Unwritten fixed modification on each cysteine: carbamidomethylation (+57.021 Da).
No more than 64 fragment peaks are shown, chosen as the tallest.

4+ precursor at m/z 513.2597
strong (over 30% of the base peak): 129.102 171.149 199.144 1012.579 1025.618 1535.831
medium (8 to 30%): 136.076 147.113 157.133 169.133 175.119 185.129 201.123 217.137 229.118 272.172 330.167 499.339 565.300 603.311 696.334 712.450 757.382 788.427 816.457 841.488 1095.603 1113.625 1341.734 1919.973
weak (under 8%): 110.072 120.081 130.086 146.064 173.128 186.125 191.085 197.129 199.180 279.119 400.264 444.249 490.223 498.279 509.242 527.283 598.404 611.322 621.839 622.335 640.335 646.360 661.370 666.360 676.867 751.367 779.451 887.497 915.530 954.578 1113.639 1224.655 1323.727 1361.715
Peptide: MSGGDHIHAGTVVGKLEGER (90%)
PTMs: none | Elemental formula: C85H140N28O29S | Calculated mass: 2049.0062 Da | Explained intensity: 10% | Residues the ladder does not order: G3-I7, A9-V12, G14-K15, E17-E19
Peak identities: 788.427 -> y7, 175.119 -> y1, 603.311 -> y5, 640.335 -> y19+++, 110.072 -> H immonium, 191.085 -> a2, 279.119 -> b8+++, 490.223 -> y4, 887.497 -> y8, 676.867 -> y13++, 611.322 -> y18+++, 444.249 -> y8++

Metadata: Source species: Brachypodium distachyon. The sample: material: leaf; health: healthy; extract: co-immunoprecipitation eluate, in-gel trypsin digest. Proteins were cut into peptides with trypsin. Note that the instrument was Q Exactive HF. These are deconvoluted peaks, so an ion of higher charge, the precursor included, can appear at its 1+ m/z.